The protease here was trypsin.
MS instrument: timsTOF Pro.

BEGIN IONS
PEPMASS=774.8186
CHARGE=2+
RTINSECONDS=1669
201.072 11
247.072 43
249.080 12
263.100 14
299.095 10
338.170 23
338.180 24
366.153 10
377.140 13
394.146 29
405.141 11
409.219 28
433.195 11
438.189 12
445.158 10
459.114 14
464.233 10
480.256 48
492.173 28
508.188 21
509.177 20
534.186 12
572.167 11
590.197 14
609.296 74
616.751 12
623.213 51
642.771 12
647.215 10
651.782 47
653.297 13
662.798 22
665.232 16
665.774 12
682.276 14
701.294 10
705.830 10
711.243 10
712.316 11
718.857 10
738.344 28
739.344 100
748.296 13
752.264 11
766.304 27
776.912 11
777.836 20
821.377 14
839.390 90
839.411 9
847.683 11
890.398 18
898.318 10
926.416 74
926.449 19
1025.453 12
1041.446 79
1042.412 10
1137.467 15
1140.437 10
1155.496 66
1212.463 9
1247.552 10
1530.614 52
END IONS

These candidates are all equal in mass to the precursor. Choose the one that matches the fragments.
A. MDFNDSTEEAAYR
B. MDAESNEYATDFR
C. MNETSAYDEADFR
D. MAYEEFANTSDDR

A fits best. Matched fragment ions of the b and y series: 15 for A, 4 for B, 0 for C and 1 for D.

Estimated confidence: 99%
Ions assigned: 338.180 -> y2; 409.219 -> y3; 480.256 -> y4; 609.296 -> y5; 738.344 -> y6; 839.390 -> y7; 926.416 -> y8; 1041.446 -> y9; 1155.496 -> y10; 651.782 -> y11^2; 247.072 -> b2; 394.146 -> b3; 508.188 -> b4; 623.213 -> b5; 1140.437 -> b10; 821.377 -> y7-H2O; 1137.467 -> y10-H2O; 642.771 -> y11-H2O^2; 366.153 -> a3; 766.304 -> precursor-NH3^2; 263.100 -> int. DF; 492.173 -> int. DFND